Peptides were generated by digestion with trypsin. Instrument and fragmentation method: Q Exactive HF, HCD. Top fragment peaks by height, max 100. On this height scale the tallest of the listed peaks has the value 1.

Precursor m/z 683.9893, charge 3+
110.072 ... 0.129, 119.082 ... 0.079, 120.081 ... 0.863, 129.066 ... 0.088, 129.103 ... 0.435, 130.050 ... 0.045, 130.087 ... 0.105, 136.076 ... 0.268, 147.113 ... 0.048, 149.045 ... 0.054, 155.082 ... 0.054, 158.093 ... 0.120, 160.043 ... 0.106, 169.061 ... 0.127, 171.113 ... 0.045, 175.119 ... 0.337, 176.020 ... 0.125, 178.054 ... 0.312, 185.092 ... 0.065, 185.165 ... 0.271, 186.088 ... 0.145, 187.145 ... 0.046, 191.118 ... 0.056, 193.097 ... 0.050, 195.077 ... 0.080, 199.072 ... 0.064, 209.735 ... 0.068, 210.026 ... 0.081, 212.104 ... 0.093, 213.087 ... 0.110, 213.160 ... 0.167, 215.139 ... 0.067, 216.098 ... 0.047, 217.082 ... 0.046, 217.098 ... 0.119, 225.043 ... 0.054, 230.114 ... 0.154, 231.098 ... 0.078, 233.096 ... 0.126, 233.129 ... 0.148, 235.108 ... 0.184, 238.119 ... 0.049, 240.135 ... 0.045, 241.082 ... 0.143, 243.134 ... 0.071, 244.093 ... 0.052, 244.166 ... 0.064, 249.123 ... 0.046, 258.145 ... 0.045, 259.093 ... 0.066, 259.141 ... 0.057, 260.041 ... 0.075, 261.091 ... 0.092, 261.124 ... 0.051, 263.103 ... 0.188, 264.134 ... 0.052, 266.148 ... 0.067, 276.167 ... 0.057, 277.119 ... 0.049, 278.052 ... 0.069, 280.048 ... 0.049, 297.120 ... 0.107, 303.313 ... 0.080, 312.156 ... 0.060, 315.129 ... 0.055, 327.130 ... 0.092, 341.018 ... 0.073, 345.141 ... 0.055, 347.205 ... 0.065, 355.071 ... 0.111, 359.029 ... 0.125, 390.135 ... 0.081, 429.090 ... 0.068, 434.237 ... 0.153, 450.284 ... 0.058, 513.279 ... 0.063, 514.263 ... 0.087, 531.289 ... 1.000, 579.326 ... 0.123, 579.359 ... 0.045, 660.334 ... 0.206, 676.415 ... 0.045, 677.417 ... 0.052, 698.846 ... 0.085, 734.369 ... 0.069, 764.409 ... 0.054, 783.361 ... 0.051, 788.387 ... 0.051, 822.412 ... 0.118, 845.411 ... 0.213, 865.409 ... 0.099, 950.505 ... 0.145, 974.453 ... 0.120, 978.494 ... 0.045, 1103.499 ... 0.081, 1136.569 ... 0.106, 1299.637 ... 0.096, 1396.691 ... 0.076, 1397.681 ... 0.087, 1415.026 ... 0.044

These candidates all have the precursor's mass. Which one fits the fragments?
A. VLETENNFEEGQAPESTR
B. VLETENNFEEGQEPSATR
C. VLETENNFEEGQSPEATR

The answer is B, VLETENNFEEGQEPSATR. Matches among the b and y ions: 8 for A, 12 for B and 9 for C.

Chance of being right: 99%
What each peak is:
175.119,y1
276.167,y2
347.205,y3
434.237,y4
531.289,y5
266.148,y5++
660.334,y6
788.387,y7
845.411,y8
974.453,y9
1103.499,y10
213.160,b2
158.093,y1-NH3
259.141,y2-NH3
513.279,y5-H2O
514.263,y5-NH3
783.361,b7-NH3
185.165,a2
297.120,int EGQ-H2O
315.129,int EGQ
327.130,int TEN-H2O
345.141,int TEN
120.081,imm F